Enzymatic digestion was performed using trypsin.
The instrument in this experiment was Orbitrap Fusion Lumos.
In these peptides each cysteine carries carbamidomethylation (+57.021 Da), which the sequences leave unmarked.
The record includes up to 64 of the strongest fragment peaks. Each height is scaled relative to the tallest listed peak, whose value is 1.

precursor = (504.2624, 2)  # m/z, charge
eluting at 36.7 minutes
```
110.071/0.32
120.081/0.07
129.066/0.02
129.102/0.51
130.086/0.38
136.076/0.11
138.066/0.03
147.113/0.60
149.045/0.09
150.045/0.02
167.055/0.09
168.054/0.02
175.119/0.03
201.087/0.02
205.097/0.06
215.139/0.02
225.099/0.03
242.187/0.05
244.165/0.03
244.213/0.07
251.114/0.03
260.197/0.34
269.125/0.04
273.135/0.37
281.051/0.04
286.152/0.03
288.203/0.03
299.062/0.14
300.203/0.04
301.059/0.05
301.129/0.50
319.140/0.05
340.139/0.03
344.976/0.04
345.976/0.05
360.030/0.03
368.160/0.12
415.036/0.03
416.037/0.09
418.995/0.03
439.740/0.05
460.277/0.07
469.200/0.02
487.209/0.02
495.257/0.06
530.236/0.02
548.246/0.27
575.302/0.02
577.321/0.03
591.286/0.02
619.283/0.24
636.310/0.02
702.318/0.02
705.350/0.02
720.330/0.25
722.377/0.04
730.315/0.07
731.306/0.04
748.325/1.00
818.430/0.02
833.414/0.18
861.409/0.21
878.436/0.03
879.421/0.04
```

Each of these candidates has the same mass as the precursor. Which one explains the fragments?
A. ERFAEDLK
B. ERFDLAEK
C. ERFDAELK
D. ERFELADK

C, that is, ERFDAELK. Matching b and y ions: 8 for A, 8 for B, 11 for C and 6 for D.

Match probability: 99%
Fragment assignments:
m/z 120.081: imm F
m/z 129.102: y1-18
m/z 130.086: y1-17
m/z 147.113: y1
m/z 201.087: AE internal
m/z 242.187: y2-18
m/z 260.197: y2
m/z 269.125: b2-17
m/z 286.152: b2
m/z 439.740: y7^2+
m/z 460.277: y4
m/z 495.257: prec-18^2+
m/z 530.236: b4-18
m/z 548.246: b4
m/z 575.302: y5
m/z 591.286: a5
m/z 619.283: b5
m/z 705.350: y6-17
m/z 720.330: a6
m/z 722.377: y6
m/z 730.315: b6-18
m/z 731.306: b6-17
m/z 748.325: b6
m/z 833.414: a7
m/z 861.409: b7